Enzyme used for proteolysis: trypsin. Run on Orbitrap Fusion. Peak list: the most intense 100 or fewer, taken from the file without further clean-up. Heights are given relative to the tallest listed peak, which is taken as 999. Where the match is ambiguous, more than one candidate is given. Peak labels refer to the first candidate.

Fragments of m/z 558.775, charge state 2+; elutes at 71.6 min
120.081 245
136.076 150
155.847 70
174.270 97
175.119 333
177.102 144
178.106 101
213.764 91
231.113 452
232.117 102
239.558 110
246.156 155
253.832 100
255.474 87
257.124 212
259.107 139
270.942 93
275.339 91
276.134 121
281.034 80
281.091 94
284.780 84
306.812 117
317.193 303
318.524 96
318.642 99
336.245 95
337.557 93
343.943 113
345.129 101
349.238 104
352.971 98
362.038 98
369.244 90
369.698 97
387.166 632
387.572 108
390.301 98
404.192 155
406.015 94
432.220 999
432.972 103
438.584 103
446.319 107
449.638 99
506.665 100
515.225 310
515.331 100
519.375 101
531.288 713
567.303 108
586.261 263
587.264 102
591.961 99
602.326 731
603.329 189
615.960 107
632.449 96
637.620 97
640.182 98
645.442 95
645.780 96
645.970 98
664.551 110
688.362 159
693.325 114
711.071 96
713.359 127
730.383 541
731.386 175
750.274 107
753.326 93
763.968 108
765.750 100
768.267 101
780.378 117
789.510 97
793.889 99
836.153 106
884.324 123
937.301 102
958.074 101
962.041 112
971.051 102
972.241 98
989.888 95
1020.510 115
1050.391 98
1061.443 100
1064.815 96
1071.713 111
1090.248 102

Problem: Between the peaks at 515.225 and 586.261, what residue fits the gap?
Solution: Measured gap 71.036 versus residue mass 71.037: a match to alanine (A).

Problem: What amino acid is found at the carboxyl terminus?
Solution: Arginine [R].

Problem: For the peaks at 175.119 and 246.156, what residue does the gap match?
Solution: It works out to 71.037, which fits alanine (A) (residue mass 71.037).

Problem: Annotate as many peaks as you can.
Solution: F immonium 120.081, y1 175.119, a2 231.113, a2 isotope 232.117, y2 246.156, int QQ 257.124, b2 259.107, int FQ 276.134, y3 317.193, b3 387.166, int FQQ 404.192, y4 432.220, b4 515.225, y5 531.288, b5 586.261, b5 isotope 587.264, y6 602.326, y6 isotope 603.329, y7-NH3 713.359, y7 730.383, y7 isotope 731.386

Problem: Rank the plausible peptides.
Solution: {"[Gln->pyro-Glu]-QFQQAVDAAR": "secure"}

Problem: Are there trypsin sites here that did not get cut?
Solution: Zero.

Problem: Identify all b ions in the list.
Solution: b2, b3, b4 and b5.

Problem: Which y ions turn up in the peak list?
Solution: y1, y2, y3, y4, y5, y6 and y7.